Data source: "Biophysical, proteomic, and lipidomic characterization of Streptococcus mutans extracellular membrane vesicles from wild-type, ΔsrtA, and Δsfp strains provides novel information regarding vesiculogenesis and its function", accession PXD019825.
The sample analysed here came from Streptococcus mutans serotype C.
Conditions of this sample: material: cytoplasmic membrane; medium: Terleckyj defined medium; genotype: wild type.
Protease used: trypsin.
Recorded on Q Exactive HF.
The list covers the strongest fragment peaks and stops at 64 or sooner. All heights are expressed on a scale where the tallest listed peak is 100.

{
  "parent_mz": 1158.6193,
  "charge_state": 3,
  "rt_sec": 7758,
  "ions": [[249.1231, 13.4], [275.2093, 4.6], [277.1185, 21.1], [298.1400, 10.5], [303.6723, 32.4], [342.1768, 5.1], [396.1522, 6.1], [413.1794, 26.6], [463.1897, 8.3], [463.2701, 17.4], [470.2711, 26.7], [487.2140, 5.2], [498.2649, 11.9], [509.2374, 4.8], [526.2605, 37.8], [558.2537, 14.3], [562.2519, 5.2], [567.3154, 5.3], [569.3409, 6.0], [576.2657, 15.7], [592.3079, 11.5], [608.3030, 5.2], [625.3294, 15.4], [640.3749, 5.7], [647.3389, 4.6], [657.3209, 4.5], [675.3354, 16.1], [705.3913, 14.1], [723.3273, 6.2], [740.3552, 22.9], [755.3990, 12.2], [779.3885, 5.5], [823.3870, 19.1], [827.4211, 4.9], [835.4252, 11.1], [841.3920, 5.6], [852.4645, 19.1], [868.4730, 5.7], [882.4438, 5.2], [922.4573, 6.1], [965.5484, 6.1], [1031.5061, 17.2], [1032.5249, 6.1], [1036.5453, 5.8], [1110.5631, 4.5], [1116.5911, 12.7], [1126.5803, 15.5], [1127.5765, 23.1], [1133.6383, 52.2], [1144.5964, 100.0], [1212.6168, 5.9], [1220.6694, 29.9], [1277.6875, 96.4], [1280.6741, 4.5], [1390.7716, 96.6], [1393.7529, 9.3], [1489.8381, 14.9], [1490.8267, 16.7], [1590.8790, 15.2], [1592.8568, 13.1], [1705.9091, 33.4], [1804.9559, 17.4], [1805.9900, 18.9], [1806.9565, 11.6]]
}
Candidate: EFIDAVKNNIPSNNLVDTVIGSPALFLEGMKK
Reliability: 99%
Close rivals: nothing close
PTMs: none | Formula: C156H253N39O48S | Error: +2.4 ppm | Share of listed intensity explained: 74% | Bond coverage: 19 of 31 | Protein's organism: Streptococcus mutans
What each peak is: 1144.5964: b10+, 1390.7716: y13+, 1277.6875: y12+, 1133.6383: y10+, 526.2605: int(PSNNL), 1705.9091: y16+, 1220.6694: y11+, 470.2711: int(KNNI), 413.1794: int(PSNN), 1127.5765: b21++, 277.1185: b2+, 852.4645: y7+, 463.2701: y4+, 1804.9559: y17+, 1031.5061: b9+, 675.3354: b6+, 576.2657: b5+, 1126.5803: b10-H2O+, 625.3294: int(PSNNLV), 1590.8790: y15+, 1489.8381: y14+, 558.2537: b5-H2O+, 705.3913: y6+, 249.1231: a2+, 1116.5911: y10-NH3+, 592.3079: y5+, 835.4252: b15++, 965.5484: y8+, 567.3154: y10++, 487.2140: b4-H2O+, 342.1768: int(NNI), 275.2093: y2+, 647.3389: a6+, 657.3209: b6-H2O+